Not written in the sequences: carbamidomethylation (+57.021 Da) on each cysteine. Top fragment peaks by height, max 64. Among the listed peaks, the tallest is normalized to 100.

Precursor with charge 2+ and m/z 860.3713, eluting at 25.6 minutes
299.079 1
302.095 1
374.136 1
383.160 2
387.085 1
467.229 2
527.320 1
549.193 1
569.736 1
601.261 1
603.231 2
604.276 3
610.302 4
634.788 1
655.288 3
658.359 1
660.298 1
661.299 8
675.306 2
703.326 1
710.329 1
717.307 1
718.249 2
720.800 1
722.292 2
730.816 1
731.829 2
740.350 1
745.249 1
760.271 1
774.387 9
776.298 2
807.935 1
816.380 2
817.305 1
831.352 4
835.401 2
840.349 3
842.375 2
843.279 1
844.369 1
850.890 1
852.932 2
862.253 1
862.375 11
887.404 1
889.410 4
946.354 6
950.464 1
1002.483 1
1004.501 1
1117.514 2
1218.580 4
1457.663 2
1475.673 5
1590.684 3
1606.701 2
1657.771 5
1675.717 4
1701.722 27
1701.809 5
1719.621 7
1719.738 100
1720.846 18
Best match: EDGAETDLDLGHYER (prob. 99%)
Calculated monoisotopic mass: 1718.7384 Da | Intensity explained: 53% | Cleavages seen: 11 of 14 | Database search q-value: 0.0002 | Organism: Escherichia coli | Cleavage: one end was not made by the enzyme | Stretches of unproven order: A4-E5, Y13-R15
Identified fragments:
y3 +YER	467.229
y4 +H	604.276
y5 +G	661.299
y6 +L	774.387
y7 +D	889.410
y8 +L	1002.483
y9 +D	1117.514
y10 +T	1218.580
y13 +GAE	1475.673
y14 +D	1590.684
b3 +EDG	302.095
b6 +AET	603.231
b7 +D	718.249
b8 +L	831.352
b9 +D	946.354
y13-H2O	1457.663
p	1719.738

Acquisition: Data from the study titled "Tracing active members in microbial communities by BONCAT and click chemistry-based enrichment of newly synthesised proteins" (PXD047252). Organisms in this study: Saccharomyces cerevisiae and Escherichia coli str. K-12 substr. W3110. The protease here was trypsin. MS used: Bruker Daltonics timsTOF series.